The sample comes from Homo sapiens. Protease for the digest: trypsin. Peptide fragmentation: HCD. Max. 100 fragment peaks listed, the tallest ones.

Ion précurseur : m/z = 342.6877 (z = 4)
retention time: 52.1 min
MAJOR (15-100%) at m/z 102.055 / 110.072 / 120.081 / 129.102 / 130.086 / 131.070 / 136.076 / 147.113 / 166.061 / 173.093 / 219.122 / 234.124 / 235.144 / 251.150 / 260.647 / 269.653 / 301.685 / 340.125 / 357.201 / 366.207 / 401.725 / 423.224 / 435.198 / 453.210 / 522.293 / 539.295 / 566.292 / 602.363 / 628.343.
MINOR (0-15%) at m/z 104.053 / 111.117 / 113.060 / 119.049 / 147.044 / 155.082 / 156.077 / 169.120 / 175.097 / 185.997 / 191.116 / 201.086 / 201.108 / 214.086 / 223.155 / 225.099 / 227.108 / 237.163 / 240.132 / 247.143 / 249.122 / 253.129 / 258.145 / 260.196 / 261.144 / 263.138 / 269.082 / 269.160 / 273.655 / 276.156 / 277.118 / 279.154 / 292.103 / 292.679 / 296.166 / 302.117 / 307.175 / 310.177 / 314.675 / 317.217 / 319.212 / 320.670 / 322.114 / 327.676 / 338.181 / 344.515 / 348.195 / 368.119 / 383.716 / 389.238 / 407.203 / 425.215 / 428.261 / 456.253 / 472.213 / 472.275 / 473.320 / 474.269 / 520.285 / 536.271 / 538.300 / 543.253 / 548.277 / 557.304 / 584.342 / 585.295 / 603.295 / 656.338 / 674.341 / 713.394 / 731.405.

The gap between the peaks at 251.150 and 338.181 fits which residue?
The separation is 87.031, consistent with serine (S) at residue mass 87.032.

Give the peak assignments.
y1 = 147.113, y2 = 260.196, y3 = 317.217, y4 = 473.320, y4++ = 237.163, y5 = 602.363, y5++ = 301.685, y6 = 731.405, y6++ = 366.207, y7++ = 401.725, b2 = 251.150, b3 = 338.181, b4 = 453.210, b4++ = 227.108, b5 = 566.292, y1-H2O = 129.102, y1-NH3 = 130.086, y5-H2O++ = 292.679, y6-H2O = 713.394, y6-H2O++ = 357.201, b4-H2O = 435.198, b5-H2O = 548.277, a2 = 223.155, a4 = 425.215, a5 = 538.300, AE-CO internal = 173.093, AE internal = 201.086, HS internal = 225.099, HSD-H2O internal = 322.114, HSD internal = 340.125, ERGL internal = 456.253, EERG internal = 472.213, imm E = 102.055, imm H = 110.072

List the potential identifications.
  IHSDLAEERGLK - 99%